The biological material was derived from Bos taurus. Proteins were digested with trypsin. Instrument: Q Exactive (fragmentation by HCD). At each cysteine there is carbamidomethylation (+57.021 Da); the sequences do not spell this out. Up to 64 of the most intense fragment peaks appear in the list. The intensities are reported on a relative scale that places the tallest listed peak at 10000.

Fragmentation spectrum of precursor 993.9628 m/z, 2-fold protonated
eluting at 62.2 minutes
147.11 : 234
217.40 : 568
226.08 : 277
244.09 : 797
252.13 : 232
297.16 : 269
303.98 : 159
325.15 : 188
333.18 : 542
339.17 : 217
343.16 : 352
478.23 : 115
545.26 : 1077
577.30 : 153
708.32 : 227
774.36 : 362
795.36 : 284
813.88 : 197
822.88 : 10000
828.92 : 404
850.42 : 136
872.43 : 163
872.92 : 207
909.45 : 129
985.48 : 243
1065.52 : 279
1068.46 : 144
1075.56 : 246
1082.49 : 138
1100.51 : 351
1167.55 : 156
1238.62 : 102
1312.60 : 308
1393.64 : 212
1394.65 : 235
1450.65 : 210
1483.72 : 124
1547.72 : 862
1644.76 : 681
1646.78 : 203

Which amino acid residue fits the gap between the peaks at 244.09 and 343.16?
Gap: 99.07 | Match: valine (V) | Residue mass: 99.07

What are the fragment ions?
y(15)++ = 822.88; y(5) = 545.26; y(14) = 1547.72; b(2) = 244.09; y(15) = 1644.76; y(3) = 333.18; y(14)++ = 774.36; b(3) = 343.16; y(7) = 795.36; b(2)-H2O = 226.08; y(12) iso1 = 1394.65; y(1) = 147.11; int PPG = 252.13; y(6) = 708.32; y(12) = 1393.64; y(13) = 1450.65; y(15)-H2O++ = 813.88; b(3)-H2O = 325.15; y(16)++ = 872.43; y(10) = 1167.55; int PPGPEV = 577.30; y(9) = 1068.46; int PPGPE = 478.23

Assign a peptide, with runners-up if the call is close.
ENVPPGPEVCISYPDGEK
Probability: 99%

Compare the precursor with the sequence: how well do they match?
The theoretical value, m/z 993.9593, yields a relative error of +3.5 ppm.

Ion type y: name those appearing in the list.
y1, y3, y5, y6, y7, y9, y10, y12, y13, y14, y15 and y16.

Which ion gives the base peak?
The peak at m/z 822.88 comes from y(15)++, that is, the last 15 residues (PPGPEVCISYPDGEK), charge 2+.

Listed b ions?
b2 and b3.